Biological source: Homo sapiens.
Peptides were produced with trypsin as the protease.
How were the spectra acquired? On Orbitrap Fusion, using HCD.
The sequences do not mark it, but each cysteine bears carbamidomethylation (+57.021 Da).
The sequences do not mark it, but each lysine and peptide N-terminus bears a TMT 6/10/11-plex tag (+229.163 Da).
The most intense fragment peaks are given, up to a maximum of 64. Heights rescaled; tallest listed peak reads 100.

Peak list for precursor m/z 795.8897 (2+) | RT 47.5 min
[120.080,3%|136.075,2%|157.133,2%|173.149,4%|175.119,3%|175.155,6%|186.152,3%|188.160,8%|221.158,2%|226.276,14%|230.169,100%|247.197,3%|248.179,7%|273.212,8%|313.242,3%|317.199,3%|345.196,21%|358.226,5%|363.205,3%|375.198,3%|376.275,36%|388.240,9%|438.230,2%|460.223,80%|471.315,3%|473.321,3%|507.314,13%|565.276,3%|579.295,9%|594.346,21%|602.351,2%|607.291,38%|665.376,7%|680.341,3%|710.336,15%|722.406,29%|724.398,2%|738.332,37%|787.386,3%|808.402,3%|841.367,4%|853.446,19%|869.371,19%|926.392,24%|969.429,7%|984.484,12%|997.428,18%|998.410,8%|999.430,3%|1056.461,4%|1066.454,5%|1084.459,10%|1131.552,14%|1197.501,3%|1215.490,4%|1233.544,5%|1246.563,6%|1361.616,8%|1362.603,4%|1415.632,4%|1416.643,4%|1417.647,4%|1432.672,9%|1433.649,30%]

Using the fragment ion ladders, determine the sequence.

At charge 2+, a precursor m/z of 795.8897 gives a neutral mass of 1589.765 Da.

Start at 19.018 (water plus a proton) and follow the y series from the C-terminus:
y1 376.275: +357.257 = K(+229.16)
y2 507.314: +131.039 = M
y3 594.346: +87.032 = S
y4 665.376: +71.030 = A
y5 722.406: +57.030 = G
y6 853.446: +131.040 = M
y7 984.484: +131.038 = M
y8 1131.552: +147.068 = F
Difference between MH+ and the last y ion: 459.22 = a gap consistent with D + D, after taking off the terminal +229.16

b ions: N-terminus first, starting mass one proton (1.007):
b1 345.196: +344.189 = D with the terminal +229.16
b2 460.223: +115.027 = D
b3 607.291: +147.068 = F
b4 738.332: +131.041 = M
b5 869.371: +131.039 = M
b6 926.392: +57.021 = G
b7 997.428: +71.036 = A
b8 1084.459: +87.031 = S
b9 1215.490: +131.031 = M
From the final b ion to the full peptide (MH+, water subtracted): 357.27 = K(+229.16)

The matched peptide reads DDFMMGASMK and has a calculated mass of 1589.766 Da.

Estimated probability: 99%
Peaks accounted for: 120.080 = imm. F | 230.169 = intact tag | 317.199 = a1 | 345.196 = b1 | 376.275 = y1 | 460.223 = b2 | 507.314 = y2 | 579.295 = a3 | 594.346 = y3 | 607.291 = b3 | 665.376 = y4 | 710.336 = a4 | 722.406 = y5 | 738.332 = b4 | 853.446 = y6 | 869.371 = b5 | 926.392 = b6 | 969.429 = a7 | 984.484 = y7 | 997.428 = b7 | 1056.461 = a8 | 1066.454 = b8-H2O | 1084.459 = b8 | 1131.552 = y8 | 1215.490 = b9